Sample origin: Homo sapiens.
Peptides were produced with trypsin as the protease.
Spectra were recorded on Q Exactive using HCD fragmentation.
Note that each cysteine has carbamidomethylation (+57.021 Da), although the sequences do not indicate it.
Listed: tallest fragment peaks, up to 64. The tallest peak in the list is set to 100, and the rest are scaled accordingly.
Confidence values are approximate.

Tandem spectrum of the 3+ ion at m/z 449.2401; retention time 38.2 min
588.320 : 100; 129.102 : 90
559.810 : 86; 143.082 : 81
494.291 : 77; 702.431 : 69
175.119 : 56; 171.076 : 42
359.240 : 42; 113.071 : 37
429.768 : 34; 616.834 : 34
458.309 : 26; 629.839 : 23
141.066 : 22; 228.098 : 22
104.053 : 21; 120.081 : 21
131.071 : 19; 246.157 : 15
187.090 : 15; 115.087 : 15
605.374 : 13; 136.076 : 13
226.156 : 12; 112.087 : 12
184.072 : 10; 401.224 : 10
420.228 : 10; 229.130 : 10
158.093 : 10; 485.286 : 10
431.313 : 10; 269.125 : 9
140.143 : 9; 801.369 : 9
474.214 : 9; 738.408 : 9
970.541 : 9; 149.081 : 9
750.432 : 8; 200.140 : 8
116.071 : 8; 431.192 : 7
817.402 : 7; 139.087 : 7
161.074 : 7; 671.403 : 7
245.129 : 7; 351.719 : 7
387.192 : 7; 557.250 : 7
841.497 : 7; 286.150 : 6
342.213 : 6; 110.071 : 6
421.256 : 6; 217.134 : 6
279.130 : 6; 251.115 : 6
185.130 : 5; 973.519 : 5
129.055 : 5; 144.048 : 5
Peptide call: (+26.02)-SGGMERPFVLAR
Match confidence: 0.85
Other candidates: something else - 0.15
Modified residues: an acetaldehyde adduct on the N-terminus
Bond coverage: 11 of 11
Protein: Neutral alpha-glucosidase AB (GANAB, Q14697)
Location: 591-602
Taxon: Homo sapiens
Neutral mass: 1344.698 Da
Residues whose order the peaks leave open: none
Peak annotations:
* 175.119 = y1
* 246.157 = y2
* 359.240 = y3
* 458.309 = y4
* 605.374 = y5
* 702.431 = y6
* 351.719 = y6++
* 429.768 = y7++
* 494.291 = y8++
* 559.810 = y9++
* 588.320 = y10++
* 616.834 = y11++
* 171.076 = b2
* 228.098 = b3
* 158.093 = y1-NH3
* 229.130 = y2-NH3
* 342.213 = y3-NH3
* 841.497 = y7-NH3
* 421.256 = y7-NH3++
* 970.541 = y8-NH3
* 485.286 = y8-H2O++
* 143.082 = a2
* 185.130 = internal LA
* 217.134 = internal PF-CO
* 245.129 = internal PF
* 286.150 = internal ER
* 474.214 = internal GMER
* 104.053 = Imm-M
* 112.087 = Imm-R-NH3
* 120.081 = Imm-F